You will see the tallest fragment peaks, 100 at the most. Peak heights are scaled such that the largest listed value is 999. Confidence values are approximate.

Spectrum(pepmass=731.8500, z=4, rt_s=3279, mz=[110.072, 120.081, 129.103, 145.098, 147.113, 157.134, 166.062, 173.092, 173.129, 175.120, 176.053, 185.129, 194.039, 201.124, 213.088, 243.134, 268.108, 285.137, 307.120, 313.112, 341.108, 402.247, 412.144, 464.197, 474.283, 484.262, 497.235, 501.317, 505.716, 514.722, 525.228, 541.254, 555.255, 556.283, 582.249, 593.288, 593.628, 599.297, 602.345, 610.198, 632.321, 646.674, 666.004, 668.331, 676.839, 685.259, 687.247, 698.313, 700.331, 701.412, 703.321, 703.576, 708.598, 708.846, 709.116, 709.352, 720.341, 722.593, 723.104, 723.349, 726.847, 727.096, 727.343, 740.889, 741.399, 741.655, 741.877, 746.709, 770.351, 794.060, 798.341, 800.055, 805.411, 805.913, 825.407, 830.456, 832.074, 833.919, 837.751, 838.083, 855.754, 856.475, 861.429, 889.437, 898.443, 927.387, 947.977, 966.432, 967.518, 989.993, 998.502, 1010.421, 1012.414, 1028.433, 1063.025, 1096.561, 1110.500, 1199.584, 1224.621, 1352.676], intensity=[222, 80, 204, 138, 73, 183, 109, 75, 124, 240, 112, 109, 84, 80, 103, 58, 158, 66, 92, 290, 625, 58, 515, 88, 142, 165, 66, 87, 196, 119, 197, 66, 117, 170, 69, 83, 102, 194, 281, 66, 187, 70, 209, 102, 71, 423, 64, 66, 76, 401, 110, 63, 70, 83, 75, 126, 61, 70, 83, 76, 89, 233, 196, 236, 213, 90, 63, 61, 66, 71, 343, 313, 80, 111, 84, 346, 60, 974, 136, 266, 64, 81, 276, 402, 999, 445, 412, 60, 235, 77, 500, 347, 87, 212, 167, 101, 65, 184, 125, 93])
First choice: FHAIGC(+57.02)LETVEGEKQQEHEVQWLR picked at isotope +1 (very likely, 90%)
PTMs: carbamidomethylation on C6
From protein: TNF receptor-associated factor 2 (TRAF2, Q12933)
Position in protein: 218-241
Protein's organism: Homo sapiens
Order taken from the database: F1-H2, A3-G5, W22-L23
Annotated peaks: 110.072 (imm. H), 120.081 (imm. F), 157.134 (internal-AI-CO), 173.129 (internal-TV-CO), 175.120 (y1), 185.129 (internal-AI), 201.124 (internal-TV), 243.134 (internal-LE), 285.137 (b2), 474.283 (y3), 484.262 (y7²⁺), 556.283 (y13³⁺), 599.297 (y14³⁺), 602.345 (y4), 632.321 (y15³⁺), 666.004 (y16³⁺), 668.331 (y10-NH3²⁺), 676.839 (y10²⁺), 701.412 (y5), 740.889 (y11²⁺), 746.709 (y18³⁺), 800.055 (y19³⁺), 805.411 (y12²⁺), 805.913 (y12²⁺ isotope), 825.407 (y13-NH3²⁺), 830.456 (y6), 833.919 (y13²⁺), 889.437 (y14-H2O²⁺), 898.443 (y14²⁺), 947.977 (y15²⁺), 967.518 (y7), 989.993 (y16-NH3²⁺), 998.502 (y16²⁺), 1063.025 (y17²⁺), 1096.561 (y8), 1199.584 (y19²⁺), 1224.621 (y9), 1352.676 (y10)

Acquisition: This sample is of Homo sapiens origin. Peptides were produced with trypsin as the protease. Fragmentation by HCD.